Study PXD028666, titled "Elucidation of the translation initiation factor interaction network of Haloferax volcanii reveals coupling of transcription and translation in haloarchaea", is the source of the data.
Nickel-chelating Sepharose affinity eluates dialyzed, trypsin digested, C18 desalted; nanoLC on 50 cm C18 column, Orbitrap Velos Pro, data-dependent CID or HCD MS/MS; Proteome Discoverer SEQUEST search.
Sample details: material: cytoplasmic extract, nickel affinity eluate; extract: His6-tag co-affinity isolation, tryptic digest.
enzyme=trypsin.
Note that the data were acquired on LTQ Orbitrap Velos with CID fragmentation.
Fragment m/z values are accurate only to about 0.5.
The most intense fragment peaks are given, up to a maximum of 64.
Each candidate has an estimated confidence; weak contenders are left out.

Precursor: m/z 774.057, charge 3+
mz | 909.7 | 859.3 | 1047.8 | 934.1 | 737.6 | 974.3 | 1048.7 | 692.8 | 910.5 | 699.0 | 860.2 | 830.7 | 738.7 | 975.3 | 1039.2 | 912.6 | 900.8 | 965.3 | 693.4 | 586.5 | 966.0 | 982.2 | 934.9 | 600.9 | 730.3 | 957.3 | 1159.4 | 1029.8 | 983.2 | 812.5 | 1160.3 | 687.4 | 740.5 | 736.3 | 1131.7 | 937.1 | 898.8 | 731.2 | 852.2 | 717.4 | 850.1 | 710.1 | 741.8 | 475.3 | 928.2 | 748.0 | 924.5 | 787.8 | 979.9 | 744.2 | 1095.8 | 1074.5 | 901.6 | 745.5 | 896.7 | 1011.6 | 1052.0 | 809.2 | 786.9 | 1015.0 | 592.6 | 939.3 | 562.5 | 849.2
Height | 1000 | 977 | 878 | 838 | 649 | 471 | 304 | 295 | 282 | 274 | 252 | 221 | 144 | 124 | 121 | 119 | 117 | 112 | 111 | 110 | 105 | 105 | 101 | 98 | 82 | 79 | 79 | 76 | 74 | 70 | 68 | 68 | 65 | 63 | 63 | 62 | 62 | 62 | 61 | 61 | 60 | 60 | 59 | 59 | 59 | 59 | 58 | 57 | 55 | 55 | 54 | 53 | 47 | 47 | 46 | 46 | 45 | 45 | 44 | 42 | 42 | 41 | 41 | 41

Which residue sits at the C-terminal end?
A (alanine).

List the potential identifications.
LLFETGSVPEHVIEQHREEA
ID confidence: secure
Could also be: none

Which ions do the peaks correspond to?
* 699.0 = y18^3+
* 737.6 = y12^2+
* 786.9 = y13^2+
* 830.7 = y14^2+
* 859.3 = y15^2+
* 909.7 = y16^2+
* 974.3 = y17^2+
* 1011.6 = y8
* 1047.8 = y18^2+

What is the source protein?
Elongation factor 1-alpha (tuf, A0A6C0USX6), residues 26 to 45; the same sequence is also encoded elsewhere (other genes: 1).

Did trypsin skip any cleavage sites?
The number of missed sites is 1: after R17.

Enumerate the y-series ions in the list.
y8, y12, y13, y14, y15, y16, y17 and y18.